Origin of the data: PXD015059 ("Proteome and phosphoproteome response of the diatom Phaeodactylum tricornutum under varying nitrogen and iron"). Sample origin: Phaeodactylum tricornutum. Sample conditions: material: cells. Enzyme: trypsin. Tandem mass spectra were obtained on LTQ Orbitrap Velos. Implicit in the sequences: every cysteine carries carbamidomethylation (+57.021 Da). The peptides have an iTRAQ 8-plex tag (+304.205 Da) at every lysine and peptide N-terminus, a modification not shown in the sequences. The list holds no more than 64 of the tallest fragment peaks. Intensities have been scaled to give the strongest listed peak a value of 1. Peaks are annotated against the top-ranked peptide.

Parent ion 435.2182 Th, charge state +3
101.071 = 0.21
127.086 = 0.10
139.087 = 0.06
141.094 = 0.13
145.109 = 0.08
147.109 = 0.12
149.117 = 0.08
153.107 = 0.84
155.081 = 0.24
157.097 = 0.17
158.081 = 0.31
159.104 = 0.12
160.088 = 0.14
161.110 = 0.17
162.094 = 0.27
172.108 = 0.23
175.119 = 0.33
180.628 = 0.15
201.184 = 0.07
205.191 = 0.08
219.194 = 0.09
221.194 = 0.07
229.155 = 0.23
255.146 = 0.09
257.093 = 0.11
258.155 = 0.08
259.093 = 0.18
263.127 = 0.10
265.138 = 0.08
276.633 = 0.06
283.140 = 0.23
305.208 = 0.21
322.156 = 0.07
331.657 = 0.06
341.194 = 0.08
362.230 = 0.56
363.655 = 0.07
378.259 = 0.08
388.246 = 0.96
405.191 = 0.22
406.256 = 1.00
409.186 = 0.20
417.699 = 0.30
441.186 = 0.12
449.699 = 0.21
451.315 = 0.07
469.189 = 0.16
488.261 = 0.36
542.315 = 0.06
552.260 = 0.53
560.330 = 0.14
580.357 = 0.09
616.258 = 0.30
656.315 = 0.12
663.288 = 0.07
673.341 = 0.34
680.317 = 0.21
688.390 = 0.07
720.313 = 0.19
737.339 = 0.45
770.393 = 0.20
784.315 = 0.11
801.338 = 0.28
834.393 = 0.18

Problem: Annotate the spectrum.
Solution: 175.12: y1 | 322.16: y2 | 469.19: y3 | 616.26: y4 | 801.34: y6 | 449.70: y7²⁺ | 406.26: b1 | 560.33: b3 | 688.39: b4 | 258.16: y2-CH4SO | 405.19: y3-CH4SO | 552.26: y4-CH4SO | 680.32: y5-CH4SO | 737.34: y6-CH4SO | 784.32: y6-NH3 | 834.39: y7-CH4SO | 417.70: y7-CH4SO²⁺ | 441.19: y7-NH3²⁺ | 283.14: int PGQ | 101.07: imm Q

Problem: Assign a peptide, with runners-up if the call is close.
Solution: TPGQFM(+15.99)M(+15.99)R, very high

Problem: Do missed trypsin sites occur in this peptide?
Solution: None.